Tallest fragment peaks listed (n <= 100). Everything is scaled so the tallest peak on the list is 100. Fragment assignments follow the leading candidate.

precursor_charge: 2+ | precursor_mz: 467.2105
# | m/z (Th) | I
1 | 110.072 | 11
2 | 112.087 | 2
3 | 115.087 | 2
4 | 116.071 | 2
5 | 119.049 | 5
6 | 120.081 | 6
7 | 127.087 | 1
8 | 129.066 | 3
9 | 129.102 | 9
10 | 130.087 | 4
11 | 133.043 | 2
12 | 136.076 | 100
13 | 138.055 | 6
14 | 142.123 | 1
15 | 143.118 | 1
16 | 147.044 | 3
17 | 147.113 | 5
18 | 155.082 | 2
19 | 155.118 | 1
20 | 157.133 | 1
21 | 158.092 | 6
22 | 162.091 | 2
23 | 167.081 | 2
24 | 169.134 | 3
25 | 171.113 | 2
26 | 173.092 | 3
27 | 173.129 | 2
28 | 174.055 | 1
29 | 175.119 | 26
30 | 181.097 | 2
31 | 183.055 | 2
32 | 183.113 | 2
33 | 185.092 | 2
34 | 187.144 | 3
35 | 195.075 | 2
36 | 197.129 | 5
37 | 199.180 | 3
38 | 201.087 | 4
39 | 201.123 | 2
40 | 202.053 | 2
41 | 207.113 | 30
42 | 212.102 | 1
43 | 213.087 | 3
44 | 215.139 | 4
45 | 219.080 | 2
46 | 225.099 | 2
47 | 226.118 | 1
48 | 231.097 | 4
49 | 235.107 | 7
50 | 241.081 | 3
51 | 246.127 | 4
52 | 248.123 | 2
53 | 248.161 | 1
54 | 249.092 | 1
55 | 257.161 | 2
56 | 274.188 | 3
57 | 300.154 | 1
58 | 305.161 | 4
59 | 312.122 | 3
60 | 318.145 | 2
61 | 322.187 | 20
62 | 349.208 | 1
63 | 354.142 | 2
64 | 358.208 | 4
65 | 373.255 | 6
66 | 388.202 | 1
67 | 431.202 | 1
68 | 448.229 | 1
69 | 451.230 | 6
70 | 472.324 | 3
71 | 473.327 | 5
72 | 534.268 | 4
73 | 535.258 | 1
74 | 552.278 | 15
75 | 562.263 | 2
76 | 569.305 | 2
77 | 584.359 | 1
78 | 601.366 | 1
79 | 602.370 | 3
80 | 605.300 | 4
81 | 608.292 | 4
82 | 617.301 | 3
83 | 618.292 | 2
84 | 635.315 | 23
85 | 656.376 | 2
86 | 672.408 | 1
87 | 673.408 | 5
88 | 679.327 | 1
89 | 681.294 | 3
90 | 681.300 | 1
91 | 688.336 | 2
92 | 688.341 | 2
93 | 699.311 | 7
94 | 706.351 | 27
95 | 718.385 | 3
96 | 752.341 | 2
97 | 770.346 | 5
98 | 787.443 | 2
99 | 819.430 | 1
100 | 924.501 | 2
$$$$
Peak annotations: 136.076 (imm. Y), 207.113 (a2), 706.351 (y6-CH4SO), 175.119 (y1), 635.315 (y5-CH4SO), 322.187 (y2), 552.278 (y4), 235.107 (b2), 699.311 (y5), 120.081 (imm. F), 158.092 (y1-NH3), 451.230 (y3), 770.346 (y6), 305.161 (y2-NH3), 534.268 (y4-H2O), 231.097 (internal TE), 213.087 (internal TE-H2O), 318.145 (b3-CH4SO), 752.341 (y6-H2O), 112.087 (imm. R-NH3), 219.080 (internal AM[+15.9949]), 249.092 (internal M[+15.9949]T), 681.300 (y5-H2O)
Peptide: YAM[+15.9949]TEFR
Confidence in the match: very strong, 99%
Chemical formula: C41H60N10O13S
Calculated monoisotopic mass: 932.4062 Da
Mass error: +0.3 ppm
Share of listed intensity explained: 60%
Bond coverage: 6 of 6
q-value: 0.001
Order taken from the database: none

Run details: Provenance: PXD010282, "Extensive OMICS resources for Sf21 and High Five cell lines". Species listed for the study: Spodoptera frugiperda and Trichoplusia ni. Recorded for this sample: strain: Sf21; material: cells; extract: tryptic peptides, high pH reversed-phase prefractionated; method: MaxQuant Andromeda peak list, HCD FTMS. The digesting enzyme was trypsin. Fragment peaks have been charge-reduced to 1+ wherever their charge could be determined.